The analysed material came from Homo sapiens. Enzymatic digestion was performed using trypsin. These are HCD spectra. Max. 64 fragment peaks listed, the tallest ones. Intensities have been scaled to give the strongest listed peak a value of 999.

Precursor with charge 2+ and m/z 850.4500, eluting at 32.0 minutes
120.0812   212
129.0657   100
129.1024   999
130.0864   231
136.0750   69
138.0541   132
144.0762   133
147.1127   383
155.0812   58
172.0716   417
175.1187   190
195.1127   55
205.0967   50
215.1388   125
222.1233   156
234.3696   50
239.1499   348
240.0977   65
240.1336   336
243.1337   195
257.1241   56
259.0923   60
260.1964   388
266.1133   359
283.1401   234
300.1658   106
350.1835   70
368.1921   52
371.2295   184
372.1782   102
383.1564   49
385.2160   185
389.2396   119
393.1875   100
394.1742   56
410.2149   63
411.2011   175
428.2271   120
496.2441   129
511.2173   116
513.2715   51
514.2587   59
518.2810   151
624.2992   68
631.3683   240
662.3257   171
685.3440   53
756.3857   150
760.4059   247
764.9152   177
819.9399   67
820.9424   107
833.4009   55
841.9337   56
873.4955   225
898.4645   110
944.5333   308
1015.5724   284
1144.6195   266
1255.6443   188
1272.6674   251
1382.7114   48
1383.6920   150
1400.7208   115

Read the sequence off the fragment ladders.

The precursor sits at m/z 850.4500 with charge 2+, so the neutral mass is 1698.885 Da.

Start at 19.018 (water plus a proton) and follow the y series from the C-terminus:
y1 147.1127: +128.0949 = K
y2 260.1964: +113.0837 = L/I
y3 389.2396: +129.0432 = E
y4 518.2810: +129.0414 = E
y5 631.3683: +113.0873 = L/I
y6 760.4059: +129.0376 = E
y7 873.4955: +113.0896 = L/I
y8 944.5333: +71.0378 = A
y9 1015.5724: +71.0391 = A
y10 1144.6195: +129.0471 = E
y11 1272.6674: +128.0479 = Q
y12 1400.7208: +128.0534 = Q
Between the last y ion and the whole peptide (MH+): 299.17 = a gap (could be L/I + W, in either order)

Reading from the N-terminal end, the b series starts at a proton (1.007):
b(n) 172.0716: +171.0643 = a gap (could be G + N, in either order)
b(n) 300.1658: +128.0942 = K
b(n) 428.2271: +128.0613 = Q

Result: [171.0643 Da]KQQEAALELEELK, incomplete where a mass is shown. I and L are not distinguished.

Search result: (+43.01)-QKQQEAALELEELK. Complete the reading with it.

171.0643 Da is (+43.01)-Q, whose residues add up to 171.064.
Total: 1698.879 Da calculated, 1698.885 Da from the precursor.

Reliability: 0.99
Identified fragments: 129.10: y1-H2O, 130.09: y1-NH3, 144.08: a1, 147.11: y1, 172.07: b1, 215.14: int LE-CO, 243.13: int LE, 257.12: int QQ, 259.09: int EE, 260.20: y2, 283.14: b2-NH3, 300.17: b2, 371.23: y3-H2O, 372.18: int ELE, 389.24: y3, 410.21: b3-H2O, 411.20: b3-NH3, 428.23: b3, 514.26: int KQQE, 518.28: y4, 631.37: y5, 760.41: y6, 764.92: y13²⁺, 841.93: precursor-NH3²⁺, 873.50: y7, 944.53: y8, 1015.57: y9, 1144.62: y10, 1255.64: y11-NH3, 1272.67: y11, 1382.71: y12-H2O, 1383.69: y12-NH3, 1400.72: y12